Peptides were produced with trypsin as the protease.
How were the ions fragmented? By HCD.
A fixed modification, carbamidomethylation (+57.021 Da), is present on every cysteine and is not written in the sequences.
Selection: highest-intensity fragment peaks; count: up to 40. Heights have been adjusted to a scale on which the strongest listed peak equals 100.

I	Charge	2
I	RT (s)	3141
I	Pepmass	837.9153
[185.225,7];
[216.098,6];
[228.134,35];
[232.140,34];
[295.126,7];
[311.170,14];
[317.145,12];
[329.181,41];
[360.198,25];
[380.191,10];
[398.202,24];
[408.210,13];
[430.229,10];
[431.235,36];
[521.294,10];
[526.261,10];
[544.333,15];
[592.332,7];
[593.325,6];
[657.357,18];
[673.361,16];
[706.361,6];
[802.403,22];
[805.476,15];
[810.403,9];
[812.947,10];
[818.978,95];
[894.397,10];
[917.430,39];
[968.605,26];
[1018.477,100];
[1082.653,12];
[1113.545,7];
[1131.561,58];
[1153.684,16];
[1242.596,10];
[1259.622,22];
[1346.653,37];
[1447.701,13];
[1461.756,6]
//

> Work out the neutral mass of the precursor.
1673.816 Da, from (m/z − 1.00728) × 2.

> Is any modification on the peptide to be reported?
Yes, list carbamylation on the N-terminus.

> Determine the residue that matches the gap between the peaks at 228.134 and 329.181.
A difference of 101.047 is observed; it matches threonine (T), residue mass 101.048.

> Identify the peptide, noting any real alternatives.
(carb)-ALTSQLTDEELAQGR
Probability: 99%
Other possibilities: n/a

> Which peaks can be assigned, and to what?
internal SQ = 216.098 | b2 = 228.134 | y2 = 232.140 | b3-H2O = 311.170 | internal TSQ = 317.145 | b3 = 329.181 | y3 = 360.198 | b4-H2O = 398.202 | internal LTSQ = 430.229 | y4 = 431.235 | b5-H2O = 526.261 | b6 = 657.357 | y6 = 673.361 | y7 = 802.403 | y8 = 917.430 | y9 = 1018.477 | y10-H2O = 1113.545 | y10 = 1131.561 | y11-NH3 = 1242.596 | y11 = 1259.622 | y12 = 1346.653 | y13 = 1447.701

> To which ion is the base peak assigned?
The ion y9 accounts for m/z 1018.477: the last 9 residues (TDEELAQGR), charge 1+.

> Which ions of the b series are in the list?
b2, b3 and b6.